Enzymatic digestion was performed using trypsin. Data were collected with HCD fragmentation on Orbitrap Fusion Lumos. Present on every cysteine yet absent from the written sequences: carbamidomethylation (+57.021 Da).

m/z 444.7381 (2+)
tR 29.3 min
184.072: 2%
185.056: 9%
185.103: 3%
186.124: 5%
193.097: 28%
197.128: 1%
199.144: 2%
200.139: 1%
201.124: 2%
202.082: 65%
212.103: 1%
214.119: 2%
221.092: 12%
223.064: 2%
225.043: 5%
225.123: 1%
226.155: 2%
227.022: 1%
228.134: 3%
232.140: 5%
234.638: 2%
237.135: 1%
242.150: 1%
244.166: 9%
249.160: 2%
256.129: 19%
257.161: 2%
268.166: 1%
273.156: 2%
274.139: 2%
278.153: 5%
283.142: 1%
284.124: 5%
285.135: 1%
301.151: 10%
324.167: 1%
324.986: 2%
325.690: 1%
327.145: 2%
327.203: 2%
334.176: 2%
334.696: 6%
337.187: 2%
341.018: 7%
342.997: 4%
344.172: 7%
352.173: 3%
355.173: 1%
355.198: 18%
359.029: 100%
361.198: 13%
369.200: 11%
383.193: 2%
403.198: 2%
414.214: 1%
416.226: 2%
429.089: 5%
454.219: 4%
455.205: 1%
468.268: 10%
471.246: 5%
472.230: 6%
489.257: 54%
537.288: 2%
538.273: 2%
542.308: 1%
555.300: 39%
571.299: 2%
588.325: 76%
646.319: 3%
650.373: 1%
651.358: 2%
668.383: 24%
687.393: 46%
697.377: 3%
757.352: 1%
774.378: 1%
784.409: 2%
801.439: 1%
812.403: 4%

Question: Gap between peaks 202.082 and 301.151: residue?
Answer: The two peaks differ by 99.069; this matches valine (V), residue mass 99.068.

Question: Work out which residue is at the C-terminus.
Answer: R, arginine.

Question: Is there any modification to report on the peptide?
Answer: No, none to report.

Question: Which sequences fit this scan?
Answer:
1. SNVVQWR | 0.99

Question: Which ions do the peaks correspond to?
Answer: 361.198 = y2 | 489.257 = y3 | 588.325 = y4 | 687.393 = y5 | 801.439 = y6 | 202.082 = b2 | 301.151 = b3 | 344.172 = y2-NH3 | 471.246 = y3-H2O | 472.230 = y3-NH3 | 571.299 = y4-NH3 | 784.409 = y6-NH3 | 184.072 = b2-H2O | 185.056 = b2-NH3 | 283.142 = b3-H2O | 284.124 = b3-NH3 | 383.193 = b4-NH3 | 273.156 = a3 | 186.124 = internal NV-CO | 199.144 = internal VV | 200.139 = internal VQ-CO | 214.119 = internal NV | 228.134 = internal VQ | 327.203 = internal VVQ | 414.214 = internal VQW

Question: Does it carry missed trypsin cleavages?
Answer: Zero.

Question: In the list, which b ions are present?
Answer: b2 and b3.